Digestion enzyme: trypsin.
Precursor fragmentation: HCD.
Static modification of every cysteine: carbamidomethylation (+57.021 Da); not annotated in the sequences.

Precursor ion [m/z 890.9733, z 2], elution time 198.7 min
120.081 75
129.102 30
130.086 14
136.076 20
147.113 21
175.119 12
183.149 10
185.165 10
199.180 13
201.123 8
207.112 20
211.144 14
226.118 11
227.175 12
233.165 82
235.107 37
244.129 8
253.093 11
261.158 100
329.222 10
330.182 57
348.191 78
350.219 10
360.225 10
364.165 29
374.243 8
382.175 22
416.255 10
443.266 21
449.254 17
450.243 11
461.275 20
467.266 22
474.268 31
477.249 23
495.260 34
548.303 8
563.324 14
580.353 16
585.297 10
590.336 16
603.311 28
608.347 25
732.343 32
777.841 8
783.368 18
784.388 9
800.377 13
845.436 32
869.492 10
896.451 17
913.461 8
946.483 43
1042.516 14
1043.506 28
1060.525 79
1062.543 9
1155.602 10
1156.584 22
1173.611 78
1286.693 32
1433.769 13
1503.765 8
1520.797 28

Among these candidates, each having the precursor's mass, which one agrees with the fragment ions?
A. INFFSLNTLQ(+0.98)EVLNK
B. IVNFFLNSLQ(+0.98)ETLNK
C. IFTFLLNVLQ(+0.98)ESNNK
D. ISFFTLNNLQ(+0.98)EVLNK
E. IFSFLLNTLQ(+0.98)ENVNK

E, that is, IFSFLLNTLQ(+0.98)ENVNK.

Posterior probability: 0.99
Ions assigned: 120.081 F immonium | 129.102 y1-H2O | 130.086 y1-NH3 | 147.113 y1 | 199.180 int. LL-CO | 207.112 int. FS-CO | 227.175 int. LL | 233.165 a2 | 235.107 int. FS | 244.129 y2-NH3 | 261.158 b2 | 330.182 b3-H2O | 348.191 b3 | 360.225 y3 | 364.165 int. FSF-H2O | 374.243 int. FLL | 382.175 int. FSF | 461.275 int. SFLL | 467.266 a4 | 474.268 y4 | 477.249 b4-H2O | 495.260 b4 | 580.353 a5 | 585.297 y5-H2O | 590.336 b5-H2O | 603.311 y5 | 608.347 b5 | 845.436 y7 | 946.483 y8 | 1042.516 y9-H2O | 1043.506 y9-NH3 | 1060.525 y9 | 1155.602 y10-H2O | 1156.584 y10-NH3 | 1173.611 y10 | 1286.693 y11 | 1433.769 y12 | 1503.765 b13-NH3 | 1520.797 b13